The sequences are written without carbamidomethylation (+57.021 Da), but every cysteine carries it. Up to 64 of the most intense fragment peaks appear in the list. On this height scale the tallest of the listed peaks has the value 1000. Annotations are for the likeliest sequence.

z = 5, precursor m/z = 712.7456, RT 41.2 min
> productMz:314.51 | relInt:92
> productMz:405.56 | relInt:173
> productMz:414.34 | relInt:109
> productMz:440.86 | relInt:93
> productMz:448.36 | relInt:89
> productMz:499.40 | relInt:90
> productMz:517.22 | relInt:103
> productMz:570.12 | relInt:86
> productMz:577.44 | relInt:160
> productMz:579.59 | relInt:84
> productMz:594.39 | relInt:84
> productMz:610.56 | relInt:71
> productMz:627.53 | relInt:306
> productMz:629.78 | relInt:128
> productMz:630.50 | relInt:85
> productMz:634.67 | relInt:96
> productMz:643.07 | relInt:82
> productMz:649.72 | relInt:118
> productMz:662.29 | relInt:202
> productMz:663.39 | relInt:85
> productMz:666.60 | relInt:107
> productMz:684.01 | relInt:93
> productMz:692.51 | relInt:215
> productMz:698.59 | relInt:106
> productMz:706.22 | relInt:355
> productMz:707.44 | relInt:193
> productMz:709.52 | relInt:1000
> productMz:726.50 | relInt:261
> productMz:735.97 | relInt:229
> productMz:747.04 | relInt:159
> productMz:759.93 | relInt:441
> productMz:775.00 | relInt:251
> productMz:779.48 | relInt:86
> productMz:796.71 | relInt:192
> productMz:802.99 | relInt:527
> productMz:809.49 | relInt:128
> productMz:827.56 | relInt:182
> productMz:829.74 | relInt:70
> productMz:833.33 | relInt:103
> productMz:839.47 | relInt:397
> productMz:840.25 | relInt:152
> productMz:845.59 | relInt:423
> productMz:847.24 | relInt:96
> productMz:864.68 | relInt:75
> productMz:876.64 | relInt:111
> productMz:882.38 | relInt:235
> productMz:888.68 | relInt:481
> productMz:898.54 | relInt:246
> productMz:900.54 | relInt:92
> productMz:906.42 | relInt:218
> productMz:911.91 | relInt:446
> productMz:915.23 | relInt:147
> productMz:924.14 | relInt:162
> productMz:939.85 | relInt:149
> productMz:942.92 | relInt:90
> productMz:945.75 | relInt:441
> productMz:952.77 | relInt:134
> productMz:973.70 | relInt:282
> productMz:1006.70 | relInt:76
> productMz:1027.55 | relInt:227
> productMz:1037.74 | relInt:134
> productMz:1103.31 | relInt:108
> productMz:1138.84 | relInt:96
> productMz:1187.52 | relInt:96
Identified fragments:
448.36 y4
577.44 y5 +E
594.39 y10++
775.00 y13++ +HSH
924.14 y16++ +QAV
973.70 y17++ +V
649.72 y17+++
1037.74 y18++ +K
1103.31 y19++ +M
1138.84 y20++ +A
911.91 y24+++
945.75 y25+++ +T
499.40 b4
627.53 b5 +Q
314.51 b5++
726.50 b6 +V
827.56 b7 +T
414.34 b7++
898.54 b8 +A
1027.55 b9 +E
643.07 b11++ +QE
1006.70 b18++
809.49 b7-H2O
1187.52 y10 or b21++
709.52 parent-H2O^5
Candidate: QRVDQVTAEQEAMKVQAVHSHSEEHQEATTR - 99%
PTMs: none
Chemical formula: C145H235N49O54S
Theoretical neutral mass: 3558.6870 Da
Mass error: +1.3 ppm
Bond coverage: 15 of 30
Protein's organism: Pogona vitticeps
Observed mass: 3558.692 Da

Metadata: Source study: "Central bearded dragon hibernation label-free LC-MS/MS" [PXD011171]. Sample organism: Pogona vitticeps. The proteins underwent trypsin digestion. What were the spectra measured on? Orbitrap Fusion Lumos. Fragment masses are of low resolution, good to about 0.5 m/z.